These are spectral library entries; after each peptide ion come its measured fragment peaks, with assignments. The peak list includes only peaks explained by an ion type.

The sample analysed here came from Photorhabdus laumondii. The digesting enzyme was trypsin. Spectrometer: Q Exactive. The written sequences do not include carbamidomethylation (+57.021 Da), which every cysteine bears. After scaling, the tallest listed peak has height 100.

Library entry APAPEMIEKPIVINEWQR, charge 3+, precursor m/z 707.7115
169.097 89 b2
175.119 11 y1
183.149 19 internal-PI-CO
199.108 11 internal-PE-CO
211.144 11 internal-PI
222.124 5 b3-H2O
227.103 30 internal-PE
240.134 46 b3
245.132 4 y3^2
258.145 5 internal-EK
298.141 7 internal-APE
310.213 7 internal-PIV
358.143 31 internal-PEM
374.174 6 internal-EMI
429.181 7 internal-APEM
438.308 4 internal-KPIV
471.228 15 internal-PEMI
489.257 16 y3
526.233 5 internal-PAPEM
577.820 15 y9^2
597.270 5 b6
600.271 19 internal-PEMIE
618.300 12 y4
628.002 29 y15^3
639.317 4 internal-PAPEMI
641.868 9 y10^2
684.034 4 y17^3
684.364 6 y17^3 13C
710.356 6 b7
728.365 14 internal-PEMIEK
732.343 48 y5
762.932 7 y12^2
828.451 23 y13^2
839.396 6 b8
845.427 49 y6
892.973 13 y14^2
932.994 5 y15-NH3^2
941.499 60 y15^2
944.495 38 y7
967.491 5 b9
968.500 5 y16-NH3^2
977.018 28 y16^2
1057.581 12 y8
1154.633 100 y9
1282.727 12 y10
1411.772 14 y11
Assignment confidence: 0.99

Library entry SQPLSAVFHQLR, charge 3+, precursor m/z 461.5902
110.072 10 immonium H
120.081 17 immonium F
131.082 3 internal-SA-CO
159.077 5 internal-SA
173.128 4 internal-LS-CO
175.119 15 y1
183.114 3 internal-LS-H2O
183.149 100 internal-PL-CO
188.103 8 a2
198.087 6 b2-H2O
199.072 15 b2-NH3
201.124 5 internal-LS
211.144 34 internal-PL
216.098 76 b2
254.149 4 internal-LSA-H2O
258.146 7 internal-SAV
272.161 3 internal-LSA
277.163 7 y4^2
280.166 6 internal-PLS-H2O
288.203 7 y2
298.176 17 internal-PLS
350.698 11 y5^2
369.213 17 internal-PLSA
389.893 21 y10^3
400.233 11 y6^2
416.262 18 y3
435.752 8 y7^2
468.285 7 internal-PLSAV
470.260 4 y8-H2O^2
479.267 46 y8^2
526.800 3 y9-H2O^2
535.809 23 y9^2
553.321 35 y4
575.327 7 y10-H2O^2
584.336 42 y10^2
615.347 3 internal-PLSAVF
700.390 62 y5
799.457 28 y6
870.494 23 y7
940.501 5 y8-NH3
957.528 95 y8
1070.611 18 y9
Assignment confidence: 0.99

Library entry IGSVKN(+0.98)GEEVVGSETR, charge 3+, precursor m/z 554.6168
171.113 6 b2
171.149 3 internal-VV-CO
175.119 6 y1
199.144 2 internal-VV
201.123 4 internal-EV-CO
229.118 2 internal-EV
240.134 2 b3-H2O
258.144 4 b3
259.140 3 y2-NH3
276.167 15 y2
315.665 3 y6-H2O^2
324.670 3 y6^2
339.203 2 b4-H2O
357.213 2 b4
405.212 3 y3
430.193 2 internal-KN(+0.98)GE
431.138 3 internal-N(+0.98)GEE
449.219 2 b9-H2O^2
458.227 5 b9^2
485.309 4 b5
492.242 13 y4
531.254 4 y5-H2O
549.263 100 y5
600.335 2 b6
630.319 3 y6-H2O
648.331 57 y6
653.320 3 y12^2
747.401 7 y7
765.872 2 y15-H2O^2
774.880 5 y15^2
786.401 8 b8
897.435 4 b9-H2O
915.442 42 b9
1014.512 20 b10
1177.536 5 y11
Assignment confidence: 0.99

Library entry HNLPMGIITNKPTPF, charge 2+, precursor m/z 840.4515
120.081 6 immonium F
171.113 8 internal-GI
200.139 6 internal-NL-CO
224.114 5 a2
228.135 5 internal-NL
235.083 8 b2-NH3
243.147 6 internal-NK
252.109 100 b2
263.139 99 y2
344.194 6 internal-TNK
347.183 72 b3-H2O
364.187 7 y3
365.193 76 b3
399.207 8 internal-LPMG
461.240 18 y4
512.291 9 internal-PMGII
589.337 11 y5
593.286 8 b5
650.306 6 b6
658.359 7 y12^2
658.860 10 b12^2
700.380 6 b13-H2O^2
703.380 6 y6
709.387 8 b13^2
735.397 6 a7
763.393 20 b7
804.426 13 y7
831.452 8 p-H2O^2
831.944 14 p-NH3^2
876.478 19 b8
917.509 14 y8
977.526 5 b9
1087.619 7 y10
1091.566 9 b10
1202.642 5 b11-NH3
1219.663 22 b11
1315.711 52 y12
1417.769 6 b13
1428.792 12 y13
1542.838 5 y14
Assignment confidence: 0.99

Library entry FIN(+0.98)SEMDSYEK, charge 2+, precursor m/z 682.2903
102.056 7 immonium E
120.081 76 immonium F
129.103 5 y1-H2O
130.087 4 y1-NH3
136.076 6 immonium Y
147.113 8 y1
233.165 100 a2
261.160 11 b2
276.156 4 y2
439.218 5 y3
526.252 13 y4
608.756 3 y10^2
641.279 7 y5
772.318 8 y6
901.354 6 y7
988.392 9 y8
1086.401 5 y9-NH3
1103.421 75 y9
1216.509 3 y10
Assignment confidence: 0.99